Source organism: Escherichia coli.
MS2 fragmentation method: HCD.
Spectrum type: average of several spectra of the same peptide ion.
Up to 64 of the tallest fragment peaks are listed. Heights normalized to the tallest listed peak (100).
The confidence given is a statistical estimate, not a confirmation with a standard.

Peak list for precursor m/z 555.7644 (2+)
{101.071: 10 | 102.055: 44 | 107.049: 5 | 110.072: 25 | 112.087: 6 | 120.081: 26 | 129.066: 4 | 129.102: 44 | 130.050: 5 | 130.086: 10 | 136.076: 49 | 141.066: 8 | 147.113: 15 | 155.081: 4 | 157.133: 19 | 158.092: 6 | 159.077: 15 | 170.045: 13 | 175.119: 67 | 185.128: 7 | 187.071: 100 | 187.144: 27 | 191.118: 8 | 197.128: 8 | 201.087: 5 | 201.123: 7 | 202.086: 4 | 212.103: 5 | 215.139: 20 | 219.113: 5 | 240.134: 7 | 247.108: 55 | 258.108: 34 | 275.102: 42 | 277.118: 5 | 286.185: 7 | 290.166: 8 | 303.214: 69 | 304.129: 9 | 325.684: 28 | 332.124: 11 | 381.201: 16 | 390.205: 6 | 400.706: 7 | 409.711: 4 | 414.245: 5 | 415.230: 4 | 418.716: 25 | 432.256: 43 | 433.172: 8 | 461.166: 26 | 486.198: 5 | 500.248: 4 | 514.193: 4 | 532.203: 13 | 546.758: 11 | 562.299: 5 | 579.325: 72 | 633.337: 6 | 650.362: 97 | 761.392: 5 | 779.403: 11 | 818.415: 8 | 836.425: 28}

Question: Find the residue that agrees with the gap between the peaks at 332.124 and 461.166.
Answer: The observed gap, 129.042, agrees with the residue mass of glutamate (E), 129.043.

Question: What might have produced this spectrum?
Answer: Q(-17.03)YGEAFEKR (firm, 99%)

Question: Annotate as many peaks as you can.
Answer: [(102.055, "E immonium"), (112.087, "R-NH3 immonium"), (120.081, "F immonium"), (136.076, "Y immonium"), (158.092, "y1-NH3"), (159.077, "internal-GE-CO"), (175.119, "y1"), (187.071, "internal-GE"), (191.118, "internal-AF-CO"), (201.087, "internal-EA"), (219.113, "internal-AF"), (247.108, "a2"), (258.108, "internal-GEA"), (275.102, "b2"), (277.118, "internal-FE"), (286.185, "y2-NH3"), (290.166, "y4^2+"), (303.214, "y2"), (304.129, "a3"), (325.684, "y5^2+"), (332.124, "b3"), (381.201, "y6-H2O^2+"), (390.205, "y6^2+"), (409.711, "y7-H2O^2+"), (414.245, "y3-H2O"), (415.230, "y3-NH3"), (418.716, "y7^2+"), (432.256, "y3"), (433.172, "a4"), (461.166, "b4"), (500.248, "y8^2+"), (514.193, "b5-H2O"), (532.203, "b5"), (546.758, "precursor-H2O^2+"), (562.299, "y4-NH3"), (579.325, "y4"), (633.337, "y5-NH3"), (650.362, "y5"), (761.392, "y6-H2O"), (779.403, "y6"), (818.415, "y7-H2O"), (836.425, "y7")]